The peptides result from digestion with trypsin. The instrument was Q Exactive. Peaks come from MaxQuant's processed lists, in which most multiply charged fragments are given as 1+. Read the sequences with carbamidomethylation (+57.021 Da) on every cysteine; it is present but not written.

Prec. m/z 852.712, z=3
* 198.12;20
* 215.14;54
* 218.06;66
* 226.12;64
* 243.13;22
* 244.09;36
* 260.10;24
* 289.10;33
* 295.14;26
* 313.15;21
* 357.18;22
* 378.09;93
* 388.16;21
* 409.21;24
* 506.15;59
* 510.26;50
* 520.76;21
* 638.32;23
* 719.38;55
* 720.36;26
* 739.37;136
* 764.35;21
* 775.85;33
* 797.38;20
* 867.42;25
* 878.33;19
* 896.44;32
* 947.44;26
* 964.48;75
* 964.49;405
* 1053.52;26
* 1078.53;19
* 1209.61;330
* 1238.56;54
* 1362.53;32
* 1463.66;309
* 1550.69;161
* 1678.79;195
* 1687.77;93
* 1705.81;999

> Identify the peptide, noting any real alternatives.
CGCQCVIKPSQCNPQTQTFSR
Estimated confidence: 99%

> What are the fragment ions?
409.21 y3 +FSR
510.26 y4 +T
638.32 y5 +Q
739.37 y6 +T
867.42 y7 +Q
964.49 y8 +P
1078.53 y9 +N
1238.56 y10 +C
1550.69 y13 +PSQ
775.85 y13²⁺
1678.79 y14 +K
896.44 y15²⁺ +I
218.06 b2 +CG
378.09 b3 +C
506.15 b4 +Q
878.33 b7 +CVI
295.14 int(PSQ-H2O)
313.15 int(PSQ)
388.16 int(QCV)

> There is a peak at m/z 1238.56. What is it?
What appears at m/z 1238.56 is y10, namely the last 10 residues (CNPQTQTFSR), charge 1+.